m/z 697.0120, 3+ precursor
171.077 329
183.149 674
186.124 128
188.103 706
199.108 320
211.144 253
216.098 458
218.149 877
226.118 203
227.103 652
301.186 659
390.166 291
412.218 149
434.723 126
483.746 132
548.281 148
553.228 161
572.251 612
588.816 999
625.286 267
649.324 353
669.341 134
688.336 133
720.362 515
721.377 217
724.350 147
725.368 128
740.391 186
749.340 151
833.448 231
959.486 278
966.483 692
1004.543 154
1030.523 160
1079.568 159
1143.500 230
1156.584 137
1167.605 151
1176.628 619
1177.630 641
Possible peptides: {"HRDFLAQC(cam)DLLATGTTGGR": "probable, 90%"}
PTMs: carbamidomethylation on C8
Chemical formula: C87H141N29O29S
Calculated monoisotopic mass: 2088.0171 Da
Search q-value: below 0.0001
Protein match: Methylglyoxal synthase (mgsA, Q1LQ98)
Protein positions: 26-44
Precursor neutral mass: 2088.014 Da
Order not shown by the fragments: H1-L5, C8-D9, G14-R19
Fragment ions: 548.281 = y6, 649.324 = y7 +T, 720.362 = y8 +A, 833.448 = y9 +L, 669.341 = b5, 740.391 = b6 +A, 434.723 = b7++ +Q, 1143.500 = b9 +C(cam)D, 572.251 = b9++

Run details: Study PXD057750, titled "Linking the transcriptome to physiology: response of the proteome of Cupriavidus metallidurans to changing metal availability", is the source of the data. Derived from Cupriavidus metallidurans CH34. The sample: medium: Tris-buffered mineral salt medium with sodium gluconate. Protease used: trypsin. The peptide ions were fragmented by HCD; the mass spectrometer was Orbitrap Exploris 480.